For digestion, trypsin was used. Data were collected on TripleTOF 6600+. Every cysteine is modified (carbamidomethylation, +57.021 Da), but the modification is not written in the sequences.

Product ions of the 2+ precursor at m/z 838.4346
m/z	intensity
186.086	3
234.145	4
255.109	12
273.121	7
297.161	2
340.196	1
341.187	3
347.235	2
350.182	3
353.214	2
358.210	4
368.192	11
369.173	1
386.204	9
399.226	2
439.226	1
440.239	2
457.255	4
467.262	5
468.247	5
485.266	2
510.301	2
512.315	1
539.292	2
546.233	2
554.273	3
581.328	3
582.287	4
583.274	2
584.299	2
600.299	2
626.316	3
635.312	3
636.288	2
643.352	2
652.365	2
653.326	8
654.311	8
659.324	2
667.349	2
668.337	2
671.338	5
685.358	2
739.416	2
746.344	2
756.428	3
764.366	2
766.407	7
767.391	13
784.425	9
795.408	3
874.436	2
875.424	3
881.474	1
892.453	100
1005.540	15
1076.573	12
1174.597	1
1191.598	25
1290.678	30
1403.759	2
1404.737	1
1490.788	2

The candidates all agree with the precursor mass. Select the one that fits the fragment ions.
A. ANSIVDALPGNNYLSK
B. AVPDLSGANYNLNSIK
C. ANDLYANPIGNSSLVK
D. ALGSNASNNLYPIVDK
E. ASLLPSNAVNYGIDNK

A: ANSIVDALPGNNYLSK.

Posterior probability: 0.99
Annotated peaks: 234.145 y2, 347.235 y3, 510.301 y4, 795.408 y7, 892.453 y8, 1005.540 y9, 1076.573 y10, 1191.598 y11, 1290.678 y12, 1403.759 y13, 1490.788 y14, 186.086 b2, 273.121 b3, 386.204 b4, 485.266 b5, 600.299 b6, 671.338 b7, 784.425 b8, 881.474 b9, 874.436 y8-H2O, 875.424 y8-NH3, 1174.597 y11-NH3, 255.109 b3-H2O, 368.192 b4-H2O, 369.173 b4-NH3, 467.262 b5-H2O, 468.247 b5-NH3, 582.287 b6-H2O, 583.274 b6-NH3, 653.326 b7-H2O, 654.311 b7-NH3, 766.407 b8-H2O, 767.391 b8-NH3, 358.210 a4, 756.428 a8, 399.226 internal IVDA, 546.233 internal PGNNY